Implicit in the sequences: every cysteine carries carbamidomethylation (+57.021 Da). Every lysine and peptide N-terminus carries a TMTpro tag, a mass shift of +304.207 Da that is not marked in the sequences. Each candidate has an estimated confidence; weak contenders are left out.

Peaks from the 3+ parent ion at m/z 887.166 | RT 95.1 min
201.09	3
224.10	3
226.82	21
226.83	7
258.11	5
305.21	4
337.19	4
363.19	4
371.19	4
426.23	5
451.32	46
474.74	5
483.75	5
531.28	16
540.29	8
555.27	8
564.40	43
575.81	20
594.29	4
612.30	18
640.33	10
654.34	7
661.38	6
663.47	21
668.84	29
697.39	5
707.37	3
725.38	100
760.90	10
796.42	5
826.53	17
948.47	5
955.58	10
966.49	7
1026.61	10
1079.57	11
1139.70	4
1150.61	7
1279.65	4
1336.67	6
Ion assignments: y1 +K at 451.32, y2 +L at 564.40, y3 +V at 663.47, y4 +Y at 826.53, y5 +E at 955.58, y6 +A at 1026.61, y7 +L at 1139.70, b3 +TM[Oxidation]T at 654.34, b4 +A at 725.38, b7 +PGS at 966.49, b8 +L at 1079.57, b9 +A at 1150.61, b10 +E at 1279.65, b11 +G at 1336.67, b4-CH4SO at 661.38, b4-H2O at 707.37, b7-H2O at 948.47, a4 at 697.39, internal AE at 201.09, internal AEG at 258.11, internal LAEG at 371.19, internal PGSLA at 426.23, internal PGSLAE at 555.27, intact tag at 305.21
Suggested sequence: TM[Oxidation]TAPGSLAEGLALAEYVLK
How sure: high, 99%
Alternatives: none
Modified residues: oxidation on M2 | Chemical formula: C107[13C]14H201N23[15N]4O36S | Monoisotopic mass: 2658.4799 Da | Explained intensity: 66% | Backbone bonds with an ion: 14 of 19 | Protein match: Uncharacterized protein (Bd1160, Q6MNS7) | Location: 344-363

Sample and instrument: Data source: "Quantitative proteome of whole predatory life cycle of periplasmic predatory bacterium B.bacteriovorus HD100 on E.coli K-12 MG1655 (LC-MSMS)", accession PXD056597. The sample derives from Bdellovibrio bacteriovorus HD100. Sample conditions: strain: HD100 and K-12 MG1655; material: cell pellet; genotype: wild type; medium: Ca/HEPES buffer. Protease for the digest: trypsin. Tandem mass spectra were obtained on Orbitrap Fusion Lumos.